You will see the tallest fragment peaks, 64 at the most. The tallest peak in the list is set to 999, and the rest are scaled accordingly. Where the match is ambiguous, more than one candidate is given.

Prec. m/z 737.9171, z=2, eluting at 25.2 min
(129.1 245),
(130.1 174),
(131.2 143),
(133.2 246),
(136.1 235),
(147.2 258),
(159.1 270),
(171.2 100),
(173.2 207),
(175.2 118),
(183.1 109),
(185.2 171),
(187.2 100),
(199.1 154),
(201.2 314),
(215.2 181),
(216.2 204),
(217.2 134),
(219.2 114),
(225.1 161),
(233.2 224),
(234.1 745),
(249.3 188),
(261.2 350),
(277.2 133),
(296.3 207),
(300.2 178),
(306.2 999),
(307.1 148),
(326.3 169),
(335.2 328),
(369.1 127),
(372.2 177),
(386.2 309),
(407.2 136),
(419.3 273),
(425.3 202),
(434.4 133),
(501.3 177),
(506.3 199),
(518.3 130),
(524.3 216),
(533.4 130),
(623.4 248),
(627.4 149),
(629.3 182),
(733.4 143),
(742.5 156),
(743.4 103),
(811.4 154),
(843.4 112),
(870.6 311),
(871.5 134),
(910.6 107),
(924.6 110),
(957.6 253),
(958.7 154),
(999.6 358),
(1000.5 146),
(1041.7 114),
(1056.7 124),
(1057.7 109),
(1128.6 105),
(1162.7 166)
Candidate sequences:
  SAFLVSHTVVVTSK | firm
Chemical formula: C67H111N17O20
Calculated monoisotopic mass: 1473.8191 Da
Explained intensity: 40%
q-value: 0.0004
From protein: Heat shock protein 83 (412150, A0A7M7R608)
Residues: 200-213
Species: Apis mellifera
Peptide ends: one end was not made by the enzyme
Matched peaks:
(129.1 245) [y1-H2O],
(130.1 174) [n/a],
(131.2 143) [n/a],
(133.2 246) [n/a],
(136.1 235) [n/a],
(147.2 258) [y1],
(159.1 270) [b2],
(171.2 100) [n/a],
(173.2 207) [n/a],
(175.2 118) [n/a],
(183.1 109) [n/a],
(185.2 171) [n/a],
(187.2 100) [n/a],
(199.1 154) [n/a],
(201.2 314) [n/a],
(215.2 181) [n/a],
(216.2 204) [n/a],
(217.2 134) [n/a],
(219.2 114) [n/a],
(225.1 161) [n/a],
(233.2 224) [n/a],
(234.1 745) [y2],
(249.3 188) [n/a],
(261.2 350) [n/a],
(277.2 133) [n/a],
(296.3 207) [n/a],
(300.2 178) [n/a],
(306.2 999) [b3],
(307.1 148) [n/a],
(326.3 169) [n/a],
(335.2 328) [y3],
(369.1 127) [n/a],
(372.2 177) [n/a],
(386.2 309) [n/a],
(407.2 136) [n/a],
(419.3 273) [b4],
(425.3 202) [n/a],
(434.4 133) [y4],
(501.3 177) [n/a],
(506.3 199) [n/a],
(518.3 130) [b5],
(524.3 216) [n/a],
(533.4 130) [y5],
(623.4 248) [n/a],
(627.4 149) [n/a],
(629.3 182) [n/a],
(733.4 143) [y7],
(742.5 156) [b7],
(743.4 103) [n/a],
(811.4 154) [n/a],
(843.4 112) [b8],
(870.6 311) [y8],
(871.5 134) [y8 iso1],
(910.6 107) [n/a],
(924.6 110) [b9-H2O],
(957.6 253) [y9],
(958.7 154) [y9 iso1],
(999.6 358) [n/a],
(1000.5 146) [n/a],
(1041.7 114) [b10],
(1056.7 124) [y10],
(1057.7 109) [n/a],
(1128.6 105) [n/a],
(1162.7 166) [n/a]

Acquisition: Sample species: Apis mellifera. Peptides were generated by digestion with trypsin. Instrument = Orbitrap Exploris 240; fragmentation = HCD. Fragment masses are of low resolution, good to about 0.5 m/z.